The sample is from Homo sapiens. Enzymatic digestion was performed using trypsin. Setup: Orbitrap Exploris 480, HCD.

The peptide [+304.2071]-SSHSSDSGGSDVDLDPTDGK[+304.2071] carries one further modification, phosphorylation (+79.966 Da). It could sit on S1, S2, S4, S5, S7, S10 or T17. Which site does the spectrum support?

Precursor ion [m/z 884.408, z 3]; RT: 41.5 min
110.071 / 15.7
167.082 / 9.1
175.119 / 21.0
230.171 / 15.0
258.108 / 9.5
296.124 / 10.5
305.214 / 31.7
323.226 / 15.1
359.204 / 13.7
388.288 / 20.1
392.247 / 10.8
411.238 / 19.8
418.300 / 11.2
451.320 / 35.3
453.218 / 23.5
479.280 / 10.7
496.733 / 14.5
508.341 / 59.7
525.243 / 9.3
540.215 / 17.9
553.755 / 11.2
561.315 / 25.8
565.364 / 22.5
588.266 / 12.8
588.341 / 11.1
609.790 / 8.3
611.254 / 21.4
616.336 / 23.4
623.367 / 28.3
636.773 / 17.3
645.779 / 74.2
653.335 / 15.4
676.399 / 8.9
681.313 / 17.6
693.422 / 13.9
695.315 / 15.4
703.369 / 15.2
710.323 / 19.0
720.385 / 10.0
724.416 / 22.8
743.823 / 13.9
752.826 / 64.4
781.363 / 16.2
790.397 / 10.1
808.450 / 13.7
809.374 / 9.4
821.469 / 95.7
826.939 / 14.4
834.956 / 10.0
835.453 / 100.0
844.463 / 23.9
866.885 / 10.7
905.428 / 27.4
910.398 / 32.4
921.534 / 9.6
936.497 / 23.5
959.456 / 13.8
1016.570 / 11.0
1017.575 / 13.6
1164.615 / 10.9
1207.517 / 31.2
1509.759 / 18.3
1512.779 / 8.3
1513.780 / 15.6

site: S10 | peptide: [+304.2071]-SSHSSDSGGS[+79.9663]DVDLDPTDGK[+304.2071]. Looking at b7++ at 496.733, b8++ at 525.243 and b9++ at 553.755, the match is with S10, not with S7. The site that agrees with b6++ at 453.218, b7++ at 496.733 and b6+ at 905.428 is S10 and not S5. For b6++ at 453.218, b4+ at 703.369 and b6+ at 905.428, S10 gives a match and placement on S4 gives none.

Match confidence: 99%
Assignments: 451.320 [y1+], 508.341 [y2+], 623.367 [y3+], 724.416 [y4+], 821.469 [y5+], 411.238 [y5++], 936.497 [y6+], 1164.615 [y8+], 392.247 [b1+], 479.280 [b2+], 616.336 [b3+], 703.369 [b4+], 790.397 [b5+], 905.428 [b6+], 453.218 [b6++], 496.733 [b7++], 525.243 [b8++], 553.755 [b9++], 588.266 [b10-H3PO4++], 645.779 [b11-H3PO4++], 695.315 [b12-H3PO4++], 752.826 [b13-H3PO4++], 809.374 [b14-H3PO4++], 866.885 [b15-H3PO4++], 588.341 [a3+], 110.071 [Imm-H], 305.214 [tag ion]